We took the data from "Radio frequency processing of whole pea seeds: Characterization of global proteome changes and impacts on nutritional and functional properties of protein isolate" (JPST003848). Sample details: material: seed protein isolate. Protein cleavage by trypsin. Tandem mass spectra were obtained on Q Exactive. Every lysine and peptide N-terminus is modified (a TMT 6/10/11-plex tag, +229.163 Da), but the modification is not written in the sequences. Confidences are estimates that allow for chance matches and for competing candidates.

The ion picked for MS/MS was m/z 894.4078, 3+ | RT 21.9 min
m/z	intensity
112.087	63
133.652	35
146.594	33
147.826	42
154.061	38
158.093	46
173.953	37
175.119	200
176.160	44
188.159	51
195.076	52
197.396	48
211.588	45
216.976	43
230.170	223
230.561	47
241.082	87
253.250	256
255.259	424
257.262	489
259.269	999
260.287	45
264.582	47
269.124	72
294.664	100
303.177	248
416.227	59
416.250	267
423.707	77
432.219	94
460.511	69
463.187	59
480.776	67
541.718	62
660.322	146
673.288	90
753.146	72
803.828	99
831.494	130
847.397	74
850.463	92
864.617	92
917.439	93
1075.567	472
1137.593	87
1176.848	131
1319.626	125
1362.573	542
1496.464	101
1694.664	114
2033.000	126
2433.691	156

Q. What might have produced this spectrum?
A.
1. KEDEDEDEEEEEEREQR	99%

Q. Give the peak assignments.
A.
175.119,y1+ +R
303.177,y2+ +Q
432.219,y3+ +E
294.664,y4++ +R
423.707,y6++ +EE
1362.573,y10+
803.828,y12++ +ED
831.494,b3+ +KED
416.250,b3++
480.776,b4++ +E
1075.567,b5+ +D
1319.626,b7+ +ED
660.322,b7++
158.093,y1-NH3+
112.087,imm(R-NH3)
230.170,whole tag

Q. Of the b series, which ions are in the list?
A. b3, b4, b5 and b7.

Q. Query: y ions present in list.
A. y1, y2, y3, y4, y6, y10 and y12.

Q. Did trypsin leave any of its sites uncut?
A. 2, located after K1 and R14.